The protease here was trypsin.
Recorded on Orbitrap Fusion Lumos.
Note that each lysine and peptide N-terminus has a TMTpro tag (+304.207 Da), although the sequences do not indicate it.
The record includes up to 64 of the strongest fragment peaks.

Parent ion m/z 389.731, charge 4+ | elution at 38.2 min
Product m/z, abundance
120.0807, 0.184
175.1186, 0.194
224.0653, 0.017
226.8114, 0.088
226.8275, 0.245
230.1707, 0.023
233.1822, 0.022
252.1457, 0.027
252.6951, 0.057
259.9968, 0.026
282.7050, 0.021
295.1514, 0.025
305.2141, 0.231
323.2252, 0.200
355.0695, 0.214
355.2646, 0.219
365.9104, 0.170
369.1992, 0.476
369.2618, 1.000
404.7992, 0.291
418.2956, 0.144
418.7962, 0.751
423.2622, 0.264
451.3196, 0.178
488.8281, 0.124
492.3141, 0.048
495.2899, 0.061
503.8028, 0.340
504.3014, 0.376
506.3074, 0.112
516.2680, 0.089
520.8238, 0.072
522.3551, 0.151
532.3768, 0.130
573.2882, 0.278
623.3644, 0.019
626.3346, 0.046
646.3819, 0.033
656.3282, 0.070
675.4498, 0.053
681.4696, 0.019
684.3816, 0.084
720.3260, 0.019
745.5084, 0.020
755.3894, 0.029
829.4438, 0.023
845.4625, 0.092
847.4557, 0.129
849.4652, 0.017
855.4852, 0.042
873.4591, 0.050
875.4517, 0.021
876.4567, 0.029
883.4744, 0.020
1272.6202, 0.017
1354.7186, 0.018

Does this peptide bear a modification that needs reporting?
Yes. What should be reported: oxidation on M3.

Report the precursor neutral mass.
1554.895 Da, calculated as (m/z − 1.00728) × 4.

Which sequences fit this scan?
- KVM[Oxidation]GFGHR (confidence 0.99)

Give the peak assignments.
immonium F = 120.08, y(1) = 175.12, y(2)-NH3 = 295.15, cleaved tag = 305.21, y(3) = 369.20, b(1) 2+ = 369.26, b(2) 2+ = 418.80, b(3) 2+ = 492.31, y(4) = 516.27, b(4) 2+ = 520.82, y(5) = 573.29, y(6)-CH4SO = 656.33, y(6) = 720.33, y(7)-CH4SO = 755.39